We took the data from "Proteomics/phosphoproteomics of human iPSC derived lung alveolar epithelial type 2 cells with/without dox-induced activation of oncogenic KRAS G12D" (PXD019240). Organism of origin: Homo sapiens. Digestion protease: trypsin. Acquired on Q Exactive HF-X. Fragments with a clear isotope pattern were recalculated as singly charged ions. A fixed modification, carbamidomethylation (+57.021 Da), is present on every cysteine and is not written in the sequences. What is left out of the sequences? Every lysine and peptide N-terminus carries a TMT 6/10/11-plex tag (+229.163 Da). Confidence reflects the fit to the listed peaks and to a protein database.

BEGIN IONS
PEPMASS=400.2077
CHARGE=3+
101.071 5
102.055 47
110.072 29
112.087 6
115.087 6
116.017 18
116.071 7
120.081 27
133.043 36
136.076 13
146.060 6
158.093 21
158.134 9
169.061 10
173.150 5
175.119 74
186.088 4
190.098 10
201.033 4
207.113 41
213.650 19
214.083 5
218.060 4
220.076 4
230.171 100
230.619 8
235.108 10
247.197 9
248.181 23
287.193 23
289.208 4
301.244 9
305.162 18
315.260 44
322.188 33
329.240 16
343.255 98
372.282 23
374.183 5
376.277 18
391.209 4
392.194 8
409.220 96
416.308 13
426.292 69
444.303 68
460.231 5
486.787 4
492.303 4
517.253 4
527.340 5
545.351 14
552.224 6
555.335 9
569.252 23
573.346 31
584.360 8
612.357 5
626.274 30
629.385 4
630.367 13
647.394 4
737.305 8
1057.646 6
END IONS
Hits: {"LTEGCSFR": "firm, 99%"}
Mods: only the fixed ones; Formula: C48[13C]4H84N13[15N]O16S; Matched intensity: 74%; Cleavages seen: 7 of 7; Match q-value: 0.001; Neutral mass: 1197.601 Da; Order taken from the database: none
Peak labels:
| m/z | ion |
|---|---|
| 102.06 | immonium E |
| 112.09 | immonium R-NH3 |
| 120.08 | immonium F |
| 133.04 | immonium C(cam) |
| 158.09 | y1-NH3 |
| 175.12 | y1 |
| 207.11 | internal SF-CO |
| 218.06 | internal GC |
| 230.17 | tag ion |
| 235.11 | internal SF |
| 305.16 | y2-NH3 |
| 315.26 | a1 |
| 322.19 | y2 |
| 343.26 | b1 |
| 391.21 | y3-H2O |
| 392.19 | y3-NH3 |
| 409.22 | y3 |
| 416.31 | a2 |
| 426.29 | b2-H2O |
| 444.30 | b2 |
| 545.35 | a3 |
| 552.22 | y4-NH3 |
| 555.34 | b3-H2O |
| 569.25 | y4 |
| 573.35 | b3 |
| 612.36 | b4-H2O |
| 626.27 | y5 |
| 630.37 | b4 |
| 737.31 | y6-H2O |